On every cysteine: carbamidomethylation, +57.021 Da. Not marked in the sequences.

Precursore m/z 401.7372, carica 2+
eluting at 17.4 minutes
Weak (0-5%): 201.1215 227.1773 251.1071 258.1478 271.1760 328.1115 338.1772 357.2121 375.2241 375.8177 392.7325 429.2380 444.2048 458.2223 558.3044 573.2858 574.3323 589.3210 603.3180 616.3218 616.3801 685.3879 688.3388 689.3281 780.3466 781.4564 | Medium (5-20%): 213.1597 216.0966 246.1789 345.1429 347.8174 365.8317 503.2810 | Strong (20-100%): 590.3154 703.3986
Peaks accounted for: 590.3154 [y5] | 703.3986 [y6] | 213.1597 [b2] | 345.1429 [int(SQE)] | 246.1789 [y2] | 503.2810 [y4] | 216.0966 [int(SQ)] | 392.7325 [prec-H2O 2+] | 375.2241 [y3] | 357.2121 [y3-H2O] | 685.3879 [y6-H2O] | 201.1215 [int(IS)] | 458.2223 [int(ISQE)] | 573.2858 [y5-NH3]
Top candidate: VISQEVK, 99%
Mods: none | Molecular formula: C35H63N9O12 | Precursor error: +0.3 ppm | Bonds covered: 5 of 6 | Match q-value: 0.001 | Measured neutral mass: 801.460 Da | Stretches of unproven order: V6-K7

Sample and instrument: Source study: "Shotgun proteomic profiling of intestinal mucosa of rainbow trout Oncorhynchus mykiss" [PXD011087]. The biological source of the sample is Oncorhynchus mykiss. The proteins underwent trypsin digestion. The data come from TripleTOF 5600.